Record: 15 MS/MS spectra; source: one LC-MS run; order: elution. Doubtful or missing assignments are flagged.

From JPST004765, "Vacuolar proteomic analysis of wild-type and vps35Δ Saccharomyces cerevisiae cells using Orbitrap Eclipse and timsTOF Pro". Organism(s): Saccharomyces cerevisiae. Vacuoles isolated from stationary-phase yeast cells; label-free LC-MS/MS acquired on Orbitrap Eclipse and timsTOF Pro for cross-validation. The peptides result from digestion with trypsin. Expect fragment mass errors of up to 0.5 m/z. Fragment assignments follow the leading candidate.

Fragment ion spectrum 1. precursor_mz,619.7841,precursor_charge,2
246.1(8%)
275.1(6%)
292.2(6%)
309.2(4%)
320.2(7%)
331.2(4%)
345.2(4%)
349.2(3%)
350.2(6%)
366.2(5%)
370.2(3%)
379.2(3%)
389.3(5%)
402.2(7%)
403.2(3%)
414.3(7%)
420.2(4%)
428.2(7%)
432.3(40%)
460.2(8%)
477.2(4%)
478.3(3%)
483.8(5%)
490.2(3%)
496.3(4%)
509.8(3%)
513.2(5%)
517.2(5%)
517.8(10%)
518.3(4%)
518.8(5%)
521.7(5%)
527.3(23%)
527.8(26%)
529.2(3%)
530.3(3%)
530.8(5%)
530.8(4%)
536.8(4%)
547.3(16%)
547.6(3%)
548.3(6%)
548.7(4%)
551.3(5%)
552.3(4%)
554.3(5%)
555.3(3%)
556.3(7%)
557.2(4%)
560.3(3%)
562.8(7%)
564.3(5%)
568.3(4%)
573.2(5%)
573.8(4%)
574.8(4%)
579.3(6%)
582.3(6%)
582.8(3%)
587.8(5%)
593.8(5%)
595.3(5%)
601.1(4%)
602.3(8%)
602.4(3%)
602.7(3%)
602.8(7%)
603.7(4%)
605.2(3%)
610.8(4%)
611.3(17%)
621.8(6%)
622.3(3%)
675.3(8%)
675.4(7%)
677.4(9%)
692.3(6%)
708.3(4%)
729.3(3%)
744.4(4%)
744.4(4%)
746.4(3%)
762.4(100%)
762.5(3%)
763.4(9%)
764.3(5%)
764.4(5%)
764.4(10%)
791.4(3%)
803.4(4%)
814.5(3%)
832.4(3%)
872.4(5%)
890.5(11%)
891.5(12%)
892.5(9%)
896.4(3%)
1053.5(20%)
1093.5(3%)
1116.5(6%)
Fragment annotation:
  432.3 y4
  547.3 y5
  762.4 y7
  890.5 y8
  1053.5 y9
  527.3 y9++
  349.2 b3
  477.2 b4
  564.3 b5
  692.3 b6
  414.3 y4-H2O
  529.2 y5-H2O
  744.4 y7-H2O
  872.4 y8-H2O
  331.2 b3-H2O
  460.2 b4-NH3
Assignment: GQYQSQDPTSK
Confidence in the match: high
PTMs: none
Precursor mass error: -3.1 ppm
Bonds covered: 6 of 10
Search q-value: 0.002
Taxon: Saccharomyces cerevisiae

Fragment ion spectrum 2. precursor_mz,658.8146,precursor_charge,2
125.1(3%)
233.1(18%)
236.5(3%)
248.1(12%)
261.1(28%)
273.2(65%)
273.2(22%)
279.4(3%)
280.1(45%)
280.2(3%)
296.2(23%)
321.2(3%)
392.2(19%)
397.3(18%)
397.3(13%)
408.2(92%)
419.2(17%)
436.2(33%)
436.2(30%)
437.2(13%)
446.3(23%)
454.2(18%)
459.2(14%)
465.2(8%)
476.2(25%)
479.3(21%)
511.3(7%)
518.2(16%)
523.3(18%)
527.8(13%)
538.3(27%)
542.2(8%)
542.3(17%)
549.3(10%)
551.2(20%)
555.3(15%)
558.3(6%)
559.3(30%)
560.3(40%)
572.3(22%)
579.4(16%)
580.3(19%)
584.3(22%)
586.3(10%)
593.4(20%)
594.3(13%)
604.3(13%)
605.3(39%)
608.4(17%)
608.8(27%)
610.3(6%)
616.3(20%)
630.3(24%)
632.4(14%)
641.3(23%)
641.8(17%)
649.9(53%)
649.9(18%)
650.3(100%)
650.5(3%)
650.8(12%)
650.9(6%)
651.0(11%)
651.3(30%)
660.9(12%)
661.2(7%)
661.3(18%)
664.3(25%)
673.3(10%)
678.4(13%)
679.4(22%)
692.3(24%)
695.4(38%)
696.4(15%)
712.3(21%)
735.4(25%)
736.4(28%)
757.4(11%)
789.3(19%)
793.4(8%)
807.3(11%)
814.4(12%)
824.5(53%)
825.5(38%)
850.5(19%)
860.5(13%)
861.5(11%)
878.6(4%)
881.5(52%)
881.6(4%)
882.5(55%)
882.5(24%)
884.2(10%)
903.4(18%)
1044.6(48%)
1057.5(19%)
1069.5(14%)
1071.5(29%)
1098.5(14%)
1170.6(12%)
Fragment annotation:
  397.3 y3
  511.3 y4
  608.4 y5
  695.4 y6
  824.5 y7
  881.5 y8
  1044.6 y9
  273.2 b3
  436.2 b4
  1057.5 b10
  1170.6 b11
  678.4 y6-NH3
  419.2 b4-NH3
  476.2 b5-NH3
  604.3 b6-H2O
  605.3 b6-NH3
  692.3 b7-NH3
  789.3 b8-NH3
  903.4 b9-NH3
  408.2 a4
  465.2 a5
  649.9 precursor-H2O++
  696.4 y6 13C
Assignment: TGNYGESPNHIK
Confidence in the match: high
PTMs: none
Precursor mass error: -0.8 ppm
Bonds covered: 9 of 11
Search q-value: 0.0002
Taxon: Saccharomyces cerevisiae

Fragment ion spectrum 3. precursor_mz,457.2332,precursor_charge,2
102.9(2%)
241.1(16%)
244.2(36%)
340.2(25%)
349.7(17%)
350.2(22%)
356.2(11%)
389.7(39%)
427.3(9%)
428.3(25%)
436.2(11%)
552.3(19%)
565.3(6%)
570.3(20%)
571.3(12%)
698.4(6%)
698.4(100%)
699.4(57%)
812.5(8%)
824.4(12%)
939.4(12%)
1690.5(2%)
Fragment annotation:
  244.2 y2
  698.4 y6
  349.7 y6++
  812.5 y7
  571.3 b5
  699.4 y6 13C
Assignment: TNPEEVPK
Confidence in the match: high
PTMs: none
Precursor mass error: -3.7 ppm
Bonds covered: 4 of 7
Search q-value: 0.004
Taxon: Saccharomyces cerevisiae

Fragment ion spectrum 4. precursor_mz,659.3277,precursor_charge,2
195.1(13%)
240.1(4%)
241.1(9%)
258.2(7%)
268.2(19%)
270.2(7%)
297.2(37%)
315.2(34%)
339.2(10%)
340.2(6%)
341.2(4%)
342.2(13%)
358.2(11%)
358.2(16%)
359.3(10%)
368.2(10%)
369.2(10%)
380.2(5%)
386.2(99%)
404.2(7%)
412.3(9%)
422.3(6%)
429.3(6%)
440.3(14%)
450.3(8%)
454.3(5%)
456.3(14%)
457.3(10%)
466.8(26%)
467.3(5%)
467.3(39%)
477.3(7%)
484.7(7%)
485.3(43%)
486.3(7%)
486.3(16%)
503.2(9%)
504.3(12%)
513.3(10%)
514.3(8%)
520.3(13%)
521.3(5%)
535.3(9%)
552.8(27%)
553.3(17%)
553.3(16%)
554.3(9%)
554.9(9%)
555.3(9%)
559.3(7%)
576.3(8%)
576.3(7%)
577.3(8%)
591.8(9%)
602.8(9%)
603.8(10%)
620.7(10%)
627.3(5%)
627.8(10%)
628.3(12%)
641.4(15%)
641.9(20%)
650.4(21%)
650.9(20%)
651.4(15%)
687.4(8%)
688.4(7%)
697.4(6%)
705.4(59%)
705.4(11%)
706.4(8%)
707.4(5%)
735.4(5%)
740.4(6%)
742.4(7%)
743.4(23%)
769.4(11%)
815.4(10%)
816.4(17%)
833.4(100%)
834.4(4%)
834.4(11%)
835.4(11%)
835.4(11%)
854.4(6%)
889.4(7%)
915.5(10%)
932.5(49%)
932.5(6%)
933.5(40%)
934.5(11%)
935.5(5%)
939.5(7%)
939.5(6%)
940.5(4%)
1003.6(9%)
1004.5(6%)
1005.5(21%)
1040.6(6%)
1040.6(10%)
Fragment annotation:
  429.3 y4
  576.3 y5
  705.4 y6
  833.4 y7
  932.5 y8
  466.8 y8++
  1003.6 y9
  552.8 y10++
  315.2 b4
  386.2 b5
  485.3 b6
  742.4 b8
  889.4 b9
  412.3 y4-NH3
  559.3 y5-NH3
  687.4 y6-H2O
  815.4 y7-H2O
  816.4 y7-NH3
  915.5 y8-NH3
  297.2 b4-H2O
  368.2 b5-H2O
  467.3 b6-H2O
  358.2 a5
  650.4 precursor-H2O++
  486.3 b6 13C
  834.4 y7 13C
  1004.5 y9 13C
Assignment: GGVTAVQEM[Oxidation]QGPK
Confidence in the match: high
PTMs: oxidation on M9
Precursor mass error: +1.1 ppm
Bonds covered: 7 of 12
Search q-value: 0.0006
Taxon: Saccharomyces cerevisiae

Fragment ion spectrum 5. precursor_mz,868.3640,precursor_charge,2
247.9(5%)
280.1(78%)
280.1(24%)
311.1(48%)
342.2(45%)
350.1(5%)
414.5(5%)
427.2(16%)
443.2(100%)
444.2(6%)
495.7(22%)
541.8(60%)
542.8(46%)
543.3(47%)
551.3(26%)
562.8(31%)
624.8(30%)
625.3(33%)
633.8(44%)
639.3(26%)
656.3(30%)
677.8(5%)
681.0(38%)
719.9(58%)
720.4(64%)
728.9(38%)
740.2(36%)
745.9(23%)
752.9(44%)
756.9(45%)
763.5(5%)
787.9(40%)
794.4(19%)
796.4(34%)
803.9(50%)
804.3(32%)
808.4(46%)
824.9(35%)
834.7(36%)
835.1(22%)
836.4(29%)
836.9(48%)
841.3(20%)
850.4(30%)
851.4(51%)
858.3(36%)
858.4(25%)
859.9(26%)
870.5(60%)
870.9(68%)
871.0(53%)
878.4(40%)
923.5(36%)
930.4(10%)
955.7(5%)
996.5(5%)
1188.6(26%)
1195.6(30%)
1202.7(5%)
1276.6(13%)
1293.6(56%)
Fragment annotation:
  280.1 y2
  443.2 y3
  656.3 y5
  858.3 y7
  720.4 b6
  878.4 b8
  1293.6 b12
  728.9 b13++
  639.3 y5-NH3
  841.3 y7-NH3
  1276.6 b12-NH3
  444.2 y3 13C
Assignment: DGLRYDSASDNVYM[Oxidation]N
Confidence in the match: fairly high
PTMs: oxidation on M14
Precursor mass error: -1.2 ppm
Bonds covered: 5 of 14
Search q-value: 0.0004
Taxon: Saccharomyces cerevisiae

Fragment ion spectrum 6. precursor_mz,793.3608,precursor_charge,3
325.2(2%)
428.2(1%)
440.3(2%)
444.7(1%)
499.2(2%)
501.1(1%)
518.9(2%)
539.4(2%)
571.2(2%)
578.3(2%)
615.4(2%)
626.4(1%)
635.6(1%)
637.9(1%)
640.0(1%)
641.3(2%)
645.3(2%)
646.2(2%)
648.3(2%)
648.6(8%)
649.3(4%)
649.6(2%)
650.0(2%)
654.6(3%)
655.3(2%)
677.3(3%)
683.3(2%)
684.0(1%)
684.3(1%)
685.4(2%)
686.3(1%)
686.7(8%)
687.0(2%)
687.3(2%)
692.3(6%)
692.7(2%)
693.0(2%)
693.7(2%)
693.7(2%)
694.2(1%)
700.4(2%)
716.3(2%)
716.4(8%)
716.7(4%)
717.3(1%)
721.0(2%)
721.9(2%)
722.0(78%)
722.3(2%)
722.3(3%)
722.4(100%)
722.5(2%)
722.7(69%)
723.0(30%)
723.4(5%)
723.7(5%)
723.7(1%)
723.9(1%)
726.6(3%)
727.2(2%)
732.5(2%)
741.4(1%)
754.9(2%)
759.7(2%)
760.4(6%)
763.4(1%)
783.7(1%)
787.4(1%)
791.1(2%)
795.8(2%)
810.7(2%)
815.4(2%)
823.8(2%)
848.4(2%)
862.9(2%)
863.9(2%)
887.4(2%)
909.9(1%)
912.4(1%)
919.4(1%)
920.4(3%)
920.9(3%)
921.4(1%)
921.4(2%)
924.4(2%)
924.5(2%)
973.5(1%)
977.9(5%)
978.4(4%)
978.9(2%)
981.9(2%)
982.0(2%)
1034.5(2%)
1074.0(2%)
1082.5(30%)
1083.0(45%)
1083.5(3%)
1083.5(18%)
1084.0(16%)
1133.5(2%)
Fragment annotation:
  887.4 y9
  920.4 y18++
  1082.5 y21++
  722.4 y21+++
  649.3 b12++
  686.7 b20-H2O+++ or b20-NH3+++
  716.4 y21-H2O+++ or y21-NH3+++
Assignment: TIPLNDEDLDGNGHGTHC[Carbamidomethyl]AGTIA
Confidence in the match: very low

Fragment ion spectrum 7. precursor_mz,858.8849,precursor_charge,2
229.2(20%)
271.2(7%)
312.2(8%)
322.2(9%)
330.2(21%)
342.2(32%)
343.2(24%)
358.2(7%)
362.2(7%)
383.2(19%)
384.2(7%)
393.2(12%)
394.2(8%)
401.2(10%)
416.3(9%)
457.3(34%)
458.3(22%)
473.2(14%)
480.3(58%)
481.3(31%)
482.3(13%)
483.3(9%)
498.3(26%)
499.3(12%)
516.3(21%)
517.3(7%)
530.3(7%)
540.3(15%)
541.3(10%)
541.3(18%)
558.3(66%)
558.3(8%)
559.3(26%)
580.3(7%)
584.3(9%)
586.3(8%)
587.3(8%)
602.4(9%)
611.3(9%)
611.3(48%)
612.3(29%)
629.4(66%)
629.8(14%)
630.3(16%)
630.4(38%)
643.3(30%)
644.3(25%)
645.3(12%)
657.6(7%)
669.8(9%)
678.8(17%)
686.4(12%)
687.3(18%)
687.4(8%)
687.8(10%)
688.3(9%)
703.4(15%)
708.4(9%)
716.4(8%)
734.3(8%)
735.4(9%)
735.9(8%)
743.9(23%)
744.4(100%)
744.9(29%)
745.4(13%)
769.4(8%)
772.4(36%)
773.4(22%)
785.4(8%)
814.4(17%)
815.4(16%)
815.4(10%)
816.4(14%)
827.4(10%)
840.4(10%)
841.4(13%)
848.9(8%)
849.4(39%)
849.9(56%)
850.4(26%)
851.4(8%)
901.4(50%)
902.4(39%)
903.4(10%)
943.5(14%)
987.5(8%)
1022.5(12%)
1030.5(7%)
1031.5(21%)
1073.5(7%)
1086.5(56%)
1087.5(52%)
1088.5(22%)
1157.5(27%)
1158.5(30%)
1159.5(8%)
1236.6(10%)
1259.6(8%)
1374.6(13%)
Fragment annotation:
  358.2 y3
  901.4 y9
  1259.6 y12
  1374.6 y13
  687.8 y13++
  744.9 y14++
  229.2 b2
  1073.5 b10
  687.3 a6
  849.9 precursor-H2O++
Assignment: NNNDEQTADAGKTIEP
Confidence in the match: low

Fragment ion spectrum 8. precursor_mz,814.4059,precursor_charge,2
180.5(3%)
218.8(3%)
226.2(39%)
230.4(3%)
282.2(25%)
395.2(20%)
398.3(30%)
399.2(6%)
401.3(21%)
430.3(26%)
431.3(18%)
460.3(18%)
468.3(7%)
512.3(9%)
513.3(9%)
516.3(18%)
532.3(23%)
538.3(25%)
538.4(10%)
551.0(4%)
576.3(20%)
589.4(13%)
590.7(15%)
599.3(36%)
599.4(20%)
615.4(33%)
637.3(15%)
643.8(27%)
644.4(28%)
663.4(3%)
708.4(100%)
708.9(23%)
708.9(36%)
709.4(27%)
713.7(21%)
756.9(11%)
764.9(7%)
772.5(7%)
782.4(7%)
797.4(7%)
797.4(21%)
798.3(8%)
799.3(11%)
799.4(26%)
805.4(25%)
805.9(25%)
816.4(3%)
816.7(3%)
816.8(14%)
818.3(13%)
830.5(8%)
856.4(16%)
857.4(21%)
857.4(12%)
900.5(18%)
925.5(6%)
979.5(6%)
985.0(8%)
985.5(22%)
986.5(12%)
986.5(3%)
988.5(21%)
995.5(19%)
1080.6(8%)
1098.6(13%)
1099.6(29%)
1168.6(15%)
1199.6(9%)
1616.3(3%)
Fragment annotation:
  460.3 y3
  799.4 y6
  856.4 y7
  985.5 y8
  1098.6 y9
  1199.6 y10
  643.8 y11++
  708.4 y12++
  764.9 y13++
  772.5 b7
  1168.6 b11
  782.4 y6-NH3
  1080.6 y9-H2O
  512.3 b5-H2O
  401.3 a4
  615.4 a6
  805.4 precursor-H2O++
  986.5 y8 13C
Assignment: VLESTLEGHSDWVR
Confidence in the match: high
PTMs: none
Precursor mass error: -1.8 ppm
Bonds covered: 9 of 13
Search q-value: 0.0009
Taxon: Saccharomyces cerevisiae

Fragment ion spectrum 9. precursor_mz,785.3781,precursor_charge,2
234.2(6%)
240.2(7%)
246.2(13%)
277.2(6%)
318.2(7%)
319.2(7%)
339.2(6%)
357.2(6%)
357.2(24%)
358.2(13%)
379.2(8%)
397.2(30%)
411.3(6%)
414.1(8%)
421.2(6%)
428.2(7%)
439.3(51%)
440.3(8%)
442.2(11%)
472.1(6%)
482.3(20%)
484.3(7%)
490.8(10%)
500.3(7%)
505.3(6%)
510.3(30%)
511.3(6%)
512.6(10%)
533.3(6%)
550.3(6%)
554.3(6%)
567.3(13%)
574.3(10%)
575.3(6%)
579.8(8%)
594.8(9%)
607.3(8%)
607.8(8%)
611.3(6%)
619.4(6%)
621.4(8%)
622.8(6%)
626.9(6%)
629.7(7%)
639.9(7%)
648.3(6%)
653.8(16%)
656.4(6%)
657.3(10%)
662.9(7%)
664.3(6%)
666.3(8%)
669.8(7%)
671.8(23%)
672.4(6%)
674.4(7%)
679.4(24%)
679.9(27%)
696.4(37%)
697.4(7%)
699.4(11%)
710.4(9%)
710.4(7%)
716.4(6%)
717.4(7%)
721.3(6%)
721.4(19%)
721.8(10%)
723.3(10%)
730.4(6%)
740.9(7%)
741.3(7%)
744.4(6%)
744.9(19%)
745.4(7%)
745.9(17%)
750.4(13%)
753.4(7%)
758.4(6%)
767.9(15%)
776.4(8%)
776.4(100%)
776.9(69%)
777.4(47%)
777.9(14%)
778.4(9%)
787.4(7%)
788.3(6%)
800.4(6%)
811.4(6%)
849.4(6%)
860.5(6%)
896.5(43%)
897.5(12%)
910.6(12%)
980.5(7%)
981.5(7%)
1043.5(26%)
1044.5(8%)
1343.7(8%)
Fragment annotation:
  439.3 y3
  567.3 y4
  696.4 y5
  896.5 y7
  1043.5 y8
  607.3 y10++
  671.8 y11++
  721.4 y12++
  357.2 b3
  674.4 b6
  421.2 y3-H2O
  550.3 y4-NH3
  679.4 y5-NH3
  339.2 b3-H2O
  397.2 b4-NH3
  510.3 b5-NH3
  656.4 b6-H2O
  657.3 b6-NH3
  744.4 b7-NH3
  776.4 precursor-H2O++
  440.3 y3 13C
  511.3 b5-NH3 13C
  697.4 y5 13C
  897.5 y7 13C
  1044.5 y8 13C
Assignment: QVEGLM[Oxidation]SLEQYEK
Confidence in the match: high
PTMs: oxidation on M6
Precursor mass error: +1.5 ppm
Bonds covered: 8 of 12
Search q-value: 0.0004
Taxon: Saccharomyces cerevisiae

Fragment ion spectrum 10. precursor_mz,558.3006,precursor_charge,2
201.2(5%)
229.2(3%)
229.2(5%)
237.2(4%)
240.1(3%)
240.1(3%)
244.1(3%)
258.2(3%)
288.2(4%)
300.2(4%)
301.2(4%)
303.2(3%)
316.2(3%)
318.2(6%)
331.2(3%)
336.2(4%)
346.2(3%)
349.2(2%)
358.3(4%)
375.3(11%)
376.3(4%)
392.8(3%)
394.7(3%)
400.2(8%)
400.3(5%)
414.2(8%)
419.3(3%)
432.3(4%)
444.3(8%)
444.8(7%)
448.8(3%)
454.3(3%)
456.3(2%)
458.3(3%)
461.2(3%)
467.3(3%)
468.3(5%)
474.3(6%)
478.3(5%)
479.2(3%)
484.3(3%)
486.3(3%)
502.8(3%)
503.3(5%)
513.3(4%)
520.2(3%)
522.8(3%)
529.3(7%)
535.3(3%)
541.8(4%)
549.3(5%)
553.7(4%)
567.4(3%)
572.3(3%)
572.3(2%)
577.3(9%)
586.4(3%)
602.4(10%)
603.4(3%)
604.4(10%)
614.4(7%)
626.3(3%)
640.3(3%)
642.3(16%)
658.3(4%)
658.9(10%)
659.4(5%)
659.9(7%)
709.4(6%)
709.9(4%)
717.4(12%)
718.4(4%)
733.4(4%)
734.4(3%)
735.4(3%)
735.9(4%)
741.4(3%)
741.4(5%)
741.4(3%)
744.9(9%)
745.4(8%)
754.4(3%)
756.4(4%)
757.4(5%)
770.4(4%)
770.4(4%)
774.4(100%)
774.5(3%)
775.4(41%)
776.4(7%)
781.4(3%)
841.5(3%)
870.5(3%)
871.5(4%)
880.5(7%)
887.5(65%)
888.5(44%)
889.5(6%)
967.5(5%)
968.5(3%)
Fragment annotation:
  375.3 y3
  474.3 y4
  602.4 y5
  717.4 y6
  774.4 y7
  887.5 y8
  444.3 y8++
  642.3 b6
  741.4 b7
  358.3 y3-NH3
  456.3 y4-H2O
  756.4 y7-H2O
  757.4 y7-NH3
  201.2 a2
  603.4 y5 13C
  718.4 y6 13C
  888.5 y8 13C
Assignment: DILGDQVEKV
Confidence in the match: high
PTMs: none
Precursor mass error: -0.3 ppm
Bonds covered: 6 of 9
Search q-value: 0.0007
Taxon: Saccharomyces cerevisiae

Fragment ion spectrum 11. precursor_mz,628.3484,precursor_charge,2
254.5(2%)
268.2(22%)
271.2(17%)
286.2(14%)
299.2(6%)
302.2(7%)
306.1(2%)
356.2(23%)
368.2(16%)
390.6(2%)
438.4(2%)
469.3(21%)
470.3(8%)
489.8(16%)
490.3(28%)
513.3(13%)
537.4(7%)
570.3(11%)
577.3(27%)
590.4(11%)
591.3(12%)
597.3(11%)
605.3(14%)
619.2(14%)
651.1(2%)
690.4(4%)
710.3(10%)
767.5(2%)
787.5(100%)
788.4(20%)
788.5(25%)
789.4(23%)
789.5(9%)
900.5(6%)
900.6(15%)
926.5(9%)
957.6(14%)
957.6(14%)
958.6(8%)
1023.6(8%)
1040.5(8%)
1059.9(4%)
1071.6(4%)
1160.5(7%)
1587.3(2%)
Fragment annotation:
  490.3 y4
  577.3 y5
  690.4 y6
  787.5 y7
  900.6 y8
  957.6 y9
  299.2 b4
  356.2 b5
  469.3 b6
  271.2 a4
  619.2 precursor-H2O++
  788.4 y7 13C
Assignment: GAAVGIPLSDVEK
Confidence in the match: medium
Other possibilities: GAAVGLPLSDVEK, very low
Mass alone cannot separate the I and L versions.

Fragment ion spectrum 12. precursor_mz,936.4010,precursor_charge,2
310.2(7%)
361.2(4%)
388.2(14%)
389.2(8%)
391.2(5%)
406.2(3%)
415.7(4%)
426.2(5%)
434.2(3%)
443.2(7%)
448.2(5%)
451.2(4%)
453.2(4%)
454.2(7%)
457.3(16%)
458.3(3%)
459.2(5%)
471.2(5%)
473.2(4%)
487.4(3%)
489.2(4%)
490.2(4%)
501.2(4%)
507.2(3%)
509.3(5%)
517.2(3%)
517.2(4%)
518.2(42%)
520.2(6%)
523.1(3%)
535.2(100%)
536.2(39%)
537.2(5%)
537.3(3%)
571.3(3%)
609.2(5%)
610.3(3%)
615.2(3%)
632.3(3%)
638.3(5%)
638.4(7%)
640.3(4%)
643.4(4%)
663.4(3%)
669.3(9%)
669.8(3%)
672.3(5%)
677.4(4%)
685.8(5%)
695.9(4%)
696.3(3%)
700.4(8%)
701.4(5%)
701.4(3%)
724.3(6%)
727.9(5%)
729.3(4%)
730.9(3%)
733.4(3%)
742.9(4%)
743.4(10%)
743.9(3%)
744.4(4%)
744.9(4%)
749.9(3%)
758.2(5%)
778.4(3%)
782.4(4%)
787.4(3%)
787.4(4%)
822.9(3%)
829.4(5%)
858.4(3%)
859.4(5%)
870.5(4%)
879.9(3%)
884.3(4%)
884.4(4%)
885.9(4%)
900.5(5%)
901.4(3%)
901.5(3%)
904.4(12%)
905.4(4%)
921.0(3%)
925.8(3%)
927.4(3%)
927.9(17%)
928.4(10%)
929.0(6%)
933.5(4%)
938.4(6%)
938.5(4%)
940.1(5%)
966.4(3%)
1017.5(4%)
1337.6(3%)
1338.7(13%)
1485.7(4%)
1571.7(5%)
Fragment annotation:
  310.2 y2
  457.3 y3
  643.4 y4
  700.4 y5
  829.4 y6
  900.5 y7
  1337.6 y11
  669.3 y11++
  388.2 b4
  535.2 b5
  632.3 b6
  729.3 b7
  517.2 b5-H2O
  518.2 b5-NH3
  615.2 b6-NH3
  507.2 a5
  458.3 y3 13C
  536.2 b5 13C
  901.4 y7 13C
Assignment: SGNEM[Oxidation]PPQDAEGWFYK
Confidence in the match: high
PTMs: oxidation on M5
Precursor mass error: +2.3 ppm
Bonds covered: 10 of 15
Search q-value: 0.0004

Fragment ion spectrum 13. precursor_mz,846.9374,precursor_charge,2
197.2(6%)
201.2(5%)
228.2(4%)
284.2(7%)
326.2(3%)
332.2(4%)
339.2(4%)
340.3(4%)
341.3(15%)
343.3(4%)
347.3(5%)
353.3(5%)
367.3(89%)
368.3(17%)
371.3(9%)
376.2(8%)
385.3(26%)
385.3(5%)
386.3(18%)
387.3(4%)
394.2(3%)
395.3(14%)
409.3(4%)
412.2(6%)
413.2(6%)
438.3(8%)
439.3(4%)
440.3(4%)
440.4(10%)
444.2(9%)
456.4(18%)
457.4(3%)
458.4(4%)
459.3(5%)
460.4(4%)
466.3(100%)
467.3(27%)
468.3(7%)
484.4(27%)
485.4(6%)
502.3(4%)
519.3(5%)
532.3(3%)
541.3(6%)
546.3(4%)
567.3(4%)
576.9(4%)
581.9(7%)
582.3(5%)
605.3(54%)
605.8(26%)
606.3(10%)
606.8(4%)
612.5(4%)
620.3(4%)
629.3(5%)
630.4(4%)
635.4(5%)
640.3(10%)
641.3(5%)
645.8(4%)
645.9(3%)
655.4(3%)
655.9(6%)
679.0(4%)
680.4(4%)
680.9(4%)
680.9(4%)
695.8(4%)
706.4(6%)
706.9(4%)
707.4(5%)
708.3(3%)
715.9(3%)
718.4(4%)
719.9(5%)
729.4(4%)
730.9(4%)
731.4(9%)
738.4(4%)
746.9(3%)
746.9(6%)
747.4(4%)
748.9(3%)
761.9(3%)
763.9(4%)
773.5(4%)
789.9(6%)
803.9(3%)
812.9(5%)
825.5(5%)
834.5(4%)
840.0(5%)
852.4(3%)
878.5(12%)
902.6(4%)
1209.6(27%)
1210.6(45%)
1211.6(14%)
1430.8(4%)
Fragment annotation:
  502.3 y4
  731.4 y6
  878.5 y7
  1209.6 y10
  605.3 y10++
  761.9 y13++
  284.2 b3
  385.3 b4
  484.4 b5
  413.2 y3-H2O
  367.3 b4-H2O
  466.3 b5-H2O
  456.4 a5
  368.3 b4-H2O 13C
  467.3 b5-H2O 13C
Assignment: AVITVPAYFNDAQRQ
Confidence in the match: high
PTMs: none
Precursor mass error: -1.7 ppm
Bonds covered: 7 of 14
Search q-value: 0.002

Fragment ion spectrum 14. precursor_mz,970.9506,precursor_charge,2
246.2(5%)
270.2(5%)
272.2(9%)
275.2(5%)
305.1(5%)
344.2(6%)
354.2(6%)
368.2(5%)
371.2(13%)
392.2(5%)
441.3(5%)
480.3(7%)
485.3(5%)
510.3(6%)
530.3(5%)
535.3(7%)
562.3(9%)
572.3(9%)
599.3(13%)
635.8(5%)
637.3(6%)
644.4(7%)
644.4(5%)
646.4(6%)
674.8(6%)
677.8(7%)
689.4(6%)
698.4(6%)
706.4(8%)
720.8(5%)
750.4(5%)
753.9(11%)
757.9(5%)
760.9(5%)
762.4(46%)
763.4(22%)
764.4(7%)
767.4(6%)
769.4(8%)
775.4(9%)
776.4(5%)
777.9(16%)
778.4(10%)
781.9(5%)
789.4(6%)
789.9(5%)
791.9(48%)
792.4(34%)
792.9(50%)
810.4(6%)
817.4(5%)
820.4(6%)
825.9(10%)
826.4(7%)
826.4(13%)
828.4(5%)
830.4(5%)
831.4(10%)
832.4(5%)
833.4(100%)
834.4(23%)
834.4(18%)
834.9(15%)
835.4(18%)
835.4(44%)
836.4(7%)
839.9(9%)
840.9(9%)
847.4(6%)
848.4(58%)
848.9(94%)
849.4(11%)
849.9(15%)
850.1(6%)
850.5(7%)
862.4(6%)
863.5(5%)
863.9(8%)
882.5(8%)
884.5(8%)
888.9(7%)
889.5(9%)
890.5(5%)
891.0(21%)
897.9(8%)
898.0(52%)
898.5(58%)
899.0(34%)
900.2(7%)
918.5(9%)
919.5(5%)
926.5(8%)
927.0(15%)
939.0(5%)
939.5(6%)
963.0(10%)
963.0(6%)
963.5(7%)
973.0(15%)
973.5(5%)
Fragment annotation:
  246.2 y3
  530.3 y6
  644.4 y8
  599.3 b6
  762.4 b7
  833.4 b8
  791.9 b16++
  848.4 b17++
  898.0 b18++
  763.4 b7 13C
  834.4 b8 13C
Assignment: GGSM[Oxidation]HLYAPGFYGGNGIVGA
Confidence in the match: high
PTMs: oxidation on M4
Precursor mass error: -1.0 ppm
Bonds covered: 8 of 19
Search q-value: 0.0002
Taxon: Saccharomyces cerevisiae

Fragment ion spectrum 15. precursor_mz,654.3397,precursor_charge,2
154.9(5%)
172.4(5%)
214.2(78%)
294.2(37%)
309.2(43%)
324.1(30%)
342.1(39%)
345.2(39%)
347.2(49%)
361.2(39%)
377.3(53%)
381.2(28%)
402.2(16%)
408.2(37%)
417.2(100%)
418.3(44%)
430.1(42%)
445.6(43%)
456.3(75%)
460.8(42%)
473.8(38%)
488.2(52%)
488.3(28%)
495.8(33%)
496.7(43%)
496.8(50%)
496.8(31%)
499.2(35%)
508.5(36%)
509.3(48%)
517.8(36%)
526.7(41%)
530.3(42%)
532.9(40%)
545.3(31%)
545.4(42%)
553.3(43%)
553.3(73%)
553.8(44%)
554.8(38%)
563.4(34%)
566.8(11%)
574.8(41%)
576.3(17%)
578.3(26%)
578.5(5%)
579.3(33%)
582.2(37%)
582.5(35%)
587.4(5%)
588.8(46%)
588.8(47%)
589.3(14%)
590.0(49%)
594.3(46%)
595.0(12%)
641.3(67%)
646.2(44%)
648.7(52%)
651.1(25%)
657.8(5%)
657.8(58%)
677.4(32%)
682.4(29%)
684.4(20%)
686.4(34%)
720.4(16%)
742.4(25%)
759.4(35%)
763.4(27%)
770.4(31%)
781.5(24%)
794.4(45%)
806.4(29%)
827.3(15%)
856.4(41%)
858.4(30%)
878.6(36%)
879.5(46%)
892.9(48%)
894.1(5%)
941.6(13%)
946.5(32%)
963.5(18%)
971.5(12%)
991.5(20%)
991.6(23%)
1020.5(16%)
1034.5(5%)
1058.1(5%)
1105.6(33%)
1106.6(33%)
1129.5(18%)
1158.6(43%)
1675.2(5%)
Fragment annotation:
  345.2 y4
  545.4 y6
  682.4 y7
  781.5 y8
  878.6 y9
  532.9 y11++
  430.1 b4
  763.4 b7
  963.5 b9
  1034.5 b10
  1105.6 b11
  509.3 b5-H2O
  402.2 a4
Assignment: WGDAPVHSIAAAL
Confidence in the match: high
PTMs: none
Precursor mass error: -1.6 ppm
Bonds covered: 8 of 12
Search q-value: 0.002
Taxon: Saccharomyces cerevisiae